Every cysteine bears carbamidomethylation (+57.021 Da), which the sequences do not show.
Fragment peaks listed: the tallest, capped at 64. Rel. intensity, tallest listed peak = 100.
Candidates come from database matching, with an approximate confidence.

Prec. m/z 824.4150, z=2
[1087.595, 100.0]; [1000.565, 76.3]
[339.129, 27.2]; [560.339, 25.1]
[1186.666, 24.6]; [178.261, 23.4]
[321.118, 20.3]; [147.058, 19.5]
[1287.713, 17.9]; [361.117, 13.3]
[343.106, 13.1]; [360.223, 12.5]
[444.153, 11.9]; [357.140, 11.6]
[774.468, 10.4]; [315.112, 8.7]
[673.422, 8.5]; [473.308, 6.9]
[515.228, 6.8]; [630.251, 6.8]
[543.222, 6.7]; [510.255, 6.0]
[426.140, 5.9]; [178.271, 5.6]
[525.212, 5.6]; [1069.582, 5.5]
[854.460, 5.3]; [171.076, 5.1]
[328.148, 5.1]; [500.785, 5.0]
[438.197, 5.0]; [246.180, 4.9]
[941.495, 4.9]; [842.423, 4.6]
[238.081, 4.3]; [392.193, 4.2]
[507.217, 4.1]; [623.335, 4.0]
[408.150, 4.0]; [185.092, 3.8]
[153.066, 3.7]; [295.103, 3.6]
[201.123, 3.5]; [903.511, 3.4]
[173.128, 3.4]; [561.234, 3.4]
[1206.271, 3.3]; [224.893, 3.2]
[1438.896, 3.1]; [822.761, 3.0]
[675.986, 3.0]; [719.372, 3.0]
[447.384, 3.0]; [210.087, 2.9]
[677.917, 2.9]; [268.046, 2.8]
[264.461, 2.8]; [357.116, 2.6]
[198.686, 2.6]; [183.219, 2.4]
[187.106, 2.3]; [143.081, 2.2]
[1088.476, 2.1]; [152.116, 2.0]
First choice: E(me)GCTVSPETISLNVK
Probability: 0.90
PTMs: methylation on E1
Formula: C69H118N18O26S
Intensity explained: 61%
Bonds covered: 11 of 14
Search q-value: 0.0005
Protein match: Dynamin-like GTPase OPA1, mitochondrial (OPA1, A0A8I5NBQ2)
Protein positions: 433-447
Neutral mass: 1646.815 Da
Stretches of unproven order: E1-C3, V14-K15
Assigned peaks:
[1087.595, 100.0] (y10); [1000.565, 76.3] (y9)
[339.129, 27.2] (none); [560.339, 25.1] (y5)
[1186.666, 24.6] (y11); [178.261, 23.4] (none)
[321.118, 20.3] (none); [147.058, 19.5] (none)
[1287.713, 17.9] (y12); [361.117, 13.3] (b3)
[343.106, 13.1] (b3-H2O); [360.223, 12.5] (y3)
[444.153, 11.9] (b4-H2O); [357.140, 11.6] (none)
[774.468, 10.4] (y7); [315.112, 8.7] (none)
[673.422, 8.5] (y6); [473.308, 6.9] (y4)
[515.228, 6.8] (none); [630.251, 6.8] (b6-H2O)
[543.222, 6.7] (b5-H2O); [510.255, 6.0] (none)
[426.140, 5.9] (none); [178.271, 5.6] (none)
[525.212, 5.6] (none); [1069.582, 5.5] (y10-H2O)
[854.460, 5.3] (none); [171.076, 5.1] (none)
[328.148, 5.1] (internal-PET); [500.785, 5.0] (y9^2)
[438.197, 5.0] (none); [246.180, 4.9] (y2)
[941.495, 4.9] (none); [842.423, 4.6] (none)
[238.081, 4.3] (none); [392.193, 4.2] (none)
[507.217, 4.1] (none); [623.335, 4.0] (none)
[408.150, 4.0] (none); [185.092, 3.8] (internal-SP)
[153.066, 3.7] (none); [295.103, 3.6] (none)
[201.123, 3.5] (internal-TV); [903.511, 3.4] (y8)
[173.128, 3.4] (internal-TV-CO); [561.234, 3.4] (b5)
[1206.271, 3.3] (none); [224.893, 3.2] (none)
[1438.896, 3.1] (none); [822.761, 3.0] (none)
[675.986, 3.0] (none); [719.372, 3.0] (none)
[447.384, 3.0] (none); [210.087, 2.9] (none)
[677.917, 2.9] (none); [268.046, 2.8] (none)
[264.461, 2.8] (none); [357.116, 2.6] (none)
[198.686, 2.6] (none); [183.219, 2.4] (none)
[187.106, 2.3] (internal-VS); [143.081, 2.2] (none)
[1088.476, 2.1] (none); [152.116, 2.0] (none)

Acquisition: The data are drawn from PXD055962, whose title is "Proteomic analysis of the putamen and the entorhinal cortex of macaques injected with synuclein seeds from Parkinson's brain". Recorded for this sample: organism: Papio (baboon). The protein sample was treated with trypsin for digestion. Precursors were fragmented using HCD; instrument: Orbitrap Fusion Lumos.